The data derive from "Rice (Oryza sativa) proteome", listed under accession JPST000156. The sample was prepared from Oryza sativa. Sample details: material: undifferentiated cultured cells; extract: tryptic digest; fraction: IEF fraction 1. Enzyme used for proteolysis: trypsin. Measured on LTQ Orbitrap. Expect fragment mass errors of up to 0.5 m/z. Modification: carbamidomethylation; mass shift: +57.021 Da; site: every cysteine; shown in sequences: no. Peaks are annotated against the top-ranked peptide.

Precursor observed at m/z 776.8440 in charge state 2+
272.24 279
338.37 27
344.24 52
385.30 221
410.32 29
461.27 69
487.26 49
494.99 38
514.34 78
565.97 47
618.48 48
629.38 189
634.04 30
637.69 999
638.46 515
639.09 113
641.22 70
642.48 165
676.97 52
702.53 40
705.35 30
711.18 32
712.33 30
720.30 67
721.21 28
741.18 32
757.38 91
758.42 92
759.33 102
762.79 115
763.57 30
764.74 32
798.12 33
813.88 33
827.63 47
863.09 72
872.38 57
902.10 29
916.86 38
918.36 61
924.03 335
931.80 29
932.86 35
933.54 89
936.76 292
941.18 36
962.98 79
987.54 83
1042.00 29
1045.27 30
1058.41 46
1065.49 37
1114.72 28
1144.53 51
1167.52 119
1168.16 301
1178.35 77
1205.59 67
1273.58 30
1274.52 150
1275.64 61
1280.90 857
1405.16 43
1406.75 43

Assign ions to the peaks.
272.24 -> y2 +PR, 385.30 -> y3 +L, 514.34 -> y4 +E, 629.38 -> y5 +D, 757.38 -> y7 +GA, 872.38 -> y8 +D, 987.54 -> y9 +D, 1205.59 -> y11 +FA, 676.97 -> y12^2 +F

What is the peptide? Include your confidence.
[Acetyl]-ASFFADDGADELPR
ID confidence: 0.99
Could also be: -

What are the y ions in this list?
y2, y3, y4, y5, y7, y8, y9, y11 and y12.